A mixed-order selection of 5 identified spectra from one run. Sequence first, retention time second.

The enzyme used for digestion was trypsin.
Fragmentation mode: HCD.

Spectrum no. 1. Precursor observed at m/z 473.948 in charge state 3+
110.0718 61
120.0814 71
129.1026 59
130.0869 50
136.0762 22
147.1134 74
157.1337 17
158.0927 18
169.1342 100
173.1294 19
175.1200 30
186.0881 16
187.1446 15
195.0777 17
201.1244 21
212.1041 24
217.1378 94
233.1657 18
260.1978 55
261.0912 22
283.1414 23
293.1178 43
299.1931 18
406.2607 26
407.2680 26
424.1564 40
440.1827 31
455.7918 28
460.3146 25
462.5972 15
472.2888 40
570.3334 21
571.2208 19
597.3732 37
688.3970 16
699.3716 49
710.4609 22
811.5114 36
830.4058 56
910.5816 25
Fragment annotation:
147.1134  y1
260.1978  y2
187.1446  y3++
460.3146  y4
597.3732  y5
299.1931  y5++
710.4609  y6
811.5114  y7
406.2607  y7++
910.5816  y8
455.7918  y8++
212.1041  b2
129.1026  y1-H2O
130.0869  y1-NH3
195.0777  b2-NH3
283.1414  internal-PNA
110.0718  immonium H
Proposed sequence: NPNAIVTLHSLLK 0.99
Retention time: 44.7 min

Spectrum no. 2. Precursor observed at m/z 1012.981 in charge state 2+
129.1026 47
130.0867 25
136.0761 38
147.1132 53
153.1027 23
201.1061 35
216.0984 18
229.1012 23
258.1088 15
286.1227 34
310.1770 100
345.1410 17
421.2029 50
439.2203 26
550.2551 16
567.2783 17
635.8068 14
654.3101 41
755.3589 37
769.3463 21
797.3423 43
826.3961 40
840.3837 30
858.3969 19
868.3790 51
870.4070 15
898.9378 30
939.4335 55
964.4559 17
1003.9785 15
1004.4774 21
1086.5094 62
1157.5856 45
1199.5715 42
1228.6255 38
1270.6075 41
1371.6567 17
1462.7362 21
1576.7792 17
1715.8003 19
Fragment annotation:
147.1132  y1
310.1770  y2
439.2203  y3
567.2783  y4
654.3101  y5
755.3589  y6
826.3961  y7
1157.5856  y10
1228.6255  y11
1462.7362  y13
1576.7792  y15
898.9378  y17++
964.4559  y18++
229.1012  b2
286.1227  b3
797.3423  b8
868.3790  b9
1199.5715  b12
1270.6075  b13
635.8068  b13++
1371.6567  b14
1715.8003  b17
858.3969  b17++
129.1026  y1-H2O
130.0867  y1-NH3
550.2551  y4-NH3
201.1061  a2
769.3463  a8
840.3837  a9
1003.9785  parent-H2O++
1004.4774  parent-NH3++
216.0984  internal-SQ
258.1088  internal-QE
345.1410  internal-SQE
136.0761  immonium Y
Proposed sequence: PMGYGGPHAAFLATSQEYK 0.99
Retention time: 51.4 min

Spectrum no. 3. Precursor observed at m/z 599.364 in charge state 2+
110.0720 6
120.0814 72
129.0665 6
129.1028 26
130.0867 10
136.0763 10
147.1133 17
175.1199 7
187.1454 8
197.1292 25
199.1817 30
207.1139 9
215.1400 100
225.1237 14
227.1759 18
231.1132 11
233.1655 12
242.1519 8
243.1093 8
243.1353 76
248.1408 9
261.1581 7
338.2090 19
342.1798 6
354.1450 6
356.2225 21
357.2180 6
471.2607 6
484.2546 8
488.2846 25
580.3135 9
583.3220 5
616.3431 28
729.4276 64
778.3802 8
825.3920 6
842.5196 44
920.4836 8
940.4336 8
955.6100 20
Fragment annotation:
147.1133  y1
488.2846  y4
616.3431  y5
729.4276  y6
842.5196  y7
243.1353  b2
356.2225  b3
129.1028  y1-H2O
130.0867  y1-NH3
357.2180  y3-NH3
471.2607  y4-NH3
225.1237  b2-H2O
338.2090  b3-H2O
215.1400  a2
199.1817  internal-LL-CO
227.1759  internal-LL
242.1519  internal-LQ
243.1093  internal-QN
342.1798  internal-NQV
484.2546  internal-LQNQ
Proposed sequence: ELLLLQNQVK 0.90; or ELLLIGANNLK 0.10
Retention time: 45.8 min

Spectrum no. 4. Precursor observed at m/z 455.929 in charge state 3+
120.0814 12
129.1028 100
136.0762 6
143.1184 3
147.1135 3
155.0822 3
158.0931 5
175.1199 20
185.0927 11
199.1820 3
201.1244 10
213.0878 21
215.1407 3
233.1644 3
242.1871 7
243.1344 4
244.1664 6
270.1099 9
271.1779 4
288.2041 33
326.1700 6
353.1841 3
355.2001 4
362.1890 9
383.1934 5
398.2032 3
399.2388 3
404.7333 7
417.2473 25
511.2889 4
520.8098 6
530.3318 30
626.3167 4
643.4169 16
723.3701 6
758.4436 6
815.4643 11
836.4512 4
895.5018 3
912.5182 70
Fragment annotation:
175.1199  y1
288.2041  y2
417.2473  y3
530.3318  y4
643.4169  y5
758.4436  y6
815.4643  y7
912.5182  y8
520.8098  y9++
213.0878  b2
326.1700  b3
723.3701  b7
362.1890  b7++
836.4512  b8
158.0931  y1-NH3
271.1779  y2-NH3
399.2388  y3-H2O
353.1841  b7-H2O++
185.0927  a2
155.0822  internal-PG
215.1407  internal-IE-CO
242.1871  internal-LK
243.1344  internal-IE
270.1099  internal-PGD
383.1934  internal-PGDI
398.2032  internal-KPGD
Proposed sequence: PDLKPGDIIELR 0.99
Retention time: 57.9 min

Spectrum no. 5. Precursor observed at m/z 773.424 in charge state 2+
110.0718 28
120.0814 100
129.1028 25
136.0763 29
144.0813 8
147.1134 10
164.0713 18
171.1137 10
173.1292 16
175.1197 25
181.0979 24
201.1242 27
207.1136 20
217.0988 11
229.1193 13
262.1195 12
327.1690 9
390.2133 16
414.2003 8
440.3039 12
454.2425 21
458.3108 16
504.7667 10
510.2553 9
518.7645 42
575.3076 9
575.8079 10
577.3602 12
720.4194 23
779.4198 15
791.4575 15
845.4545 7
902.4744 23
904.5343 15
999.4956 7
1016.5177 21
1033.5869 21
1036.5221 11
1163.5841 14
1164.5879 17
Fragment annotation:
175.1197  y1
720.4194  y6
791.4575  y7
904.5343  y8
1033.5869  y9
229.1193  b2
414.2003  b4
201.1242  a2
110.0718  immonium H
Proposed sequence: DIANVELAPTHPIR 0.99
Retention time: 38.2 min